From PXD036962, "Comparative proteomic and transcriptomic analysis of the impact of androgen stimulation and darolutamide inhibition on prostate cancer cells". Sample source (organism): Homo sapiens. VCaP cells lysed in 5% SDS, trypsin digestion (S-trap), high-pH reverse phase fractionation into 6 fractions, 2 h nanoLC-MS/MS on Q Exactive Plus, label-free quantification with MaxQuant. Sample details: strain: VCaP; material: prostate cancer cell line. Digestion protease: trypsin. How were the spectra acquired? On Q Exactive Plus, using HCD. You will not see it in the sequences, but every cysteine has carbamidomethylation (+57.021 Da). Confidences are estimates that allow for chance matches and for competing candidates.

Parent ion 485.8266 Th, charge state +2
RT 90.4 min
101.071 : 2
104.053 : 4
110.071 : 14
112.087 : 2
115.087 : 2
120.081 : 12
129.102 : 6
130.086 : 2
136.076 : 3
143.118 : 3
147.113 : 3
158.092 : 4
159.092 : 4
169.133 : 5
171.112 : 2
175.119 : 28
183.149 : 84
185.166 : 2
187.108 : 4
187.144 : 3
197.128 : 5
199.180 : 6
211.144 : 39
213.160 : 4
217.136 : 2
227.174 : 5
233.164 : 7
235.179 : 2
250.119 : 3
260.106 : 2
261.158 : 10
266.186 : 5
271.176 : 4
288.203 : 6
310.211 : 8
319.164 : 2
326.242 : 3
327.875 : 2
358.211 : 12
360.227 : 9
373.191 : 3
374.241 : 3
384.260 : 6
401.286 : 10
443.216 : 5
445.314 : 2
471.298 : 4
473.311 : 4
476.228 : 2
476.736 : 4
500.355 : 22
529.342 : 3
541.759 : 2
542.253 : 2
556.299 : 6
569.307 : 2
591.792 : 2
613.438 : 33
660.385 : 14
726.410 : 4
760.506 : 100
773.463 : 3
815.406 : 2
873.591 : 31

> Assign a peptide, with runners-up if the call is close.
  PLFLVLIR (0.99)

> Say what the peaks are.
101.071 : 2 [unknown]
104.053 : 4 [unknown]
110.071 : 14 [unknown]
112.087 : 2 [imm(R-NH3)]
115.087 : 2 [unknown]
120.081 : 12 [imm(F)]
129.102 : 6 [unknown]
130.086 : 2 [unknown]
136.076 : 3 [unknown]
143.118 : 3 [unknown]
147.113 : 3 [unknown]
158.092 : 4 [y1-NH3]
159.092 : 4 [unknown]
169.133 : 5 [unknown]
171.112 : 2 [unknown]
175.119 : 28 [y1]
183.149 : 84 [a2]
185.166 : 2 [int(LV-CO)]
187.108 : 4 [unknown]
187.144 : 3 [unknown]
197.128 : 5 [unknown]
199.180 : 6 [int(LI-CO)]
211.144 : 39 [b2]
213.160 : 4 [int(LV)]
217.136 : 2 [unknown]
227.174 : 5 [int(LI)]
233.164 : 7 [int(LF-CO)]
235.179 : 2 [unknown]
250.119 : 3 [unknown]
260.106 : 2 [unknown]
261.158 : 10 [int(LF)]
266.186 : 5 [unknown]
271.176 : 4 [y2-NH3]
288.203 : 6 [y2]
310.211 : 8 [unknown]
319.164 : 2 [unknown]
326.242 : 3 [int(LVL)]
327.875 : 2 [unknown]
358.211 : 12 [b3]
360.227 : 9 [int(FLV)]
373.191 : 3 [unknown]
374.241 : 3 [int(LFL)]
384.260 : 6 [y3-NH3]
401.286 : 10 [y3]
443.216 : 5 [unknown]
445.314 : 2 [unknown]
471.298 : 4 [b4]
473.311 : 4 [int(LFLV)]
476.228 : 2 [unknown]
476.736 : 4 [unknown]
500.355 : 22 [y4]
529.342 : 3 [unknown]
541.759 : 2 [unknown]
542.253 : 2 [unknown]
556.299 : 6 [unknown]
569.307 : 2 [unknown]
591.792 : 2 [unknown]
613.438 : 33 [y5]
660.385 : 14 [unknown]
726.410 : 4 [unknown]
760.506 : 100 [y6]
773.463 : 3 [unknown]
815.406 : 2 [unknown]
873.591 : 31 [y7]

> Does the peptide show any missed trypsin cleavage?
None.

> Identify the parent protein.
Phosphorylase b kinase regulatory subunit beta (PHKB, Q93100), residues 615 to 622.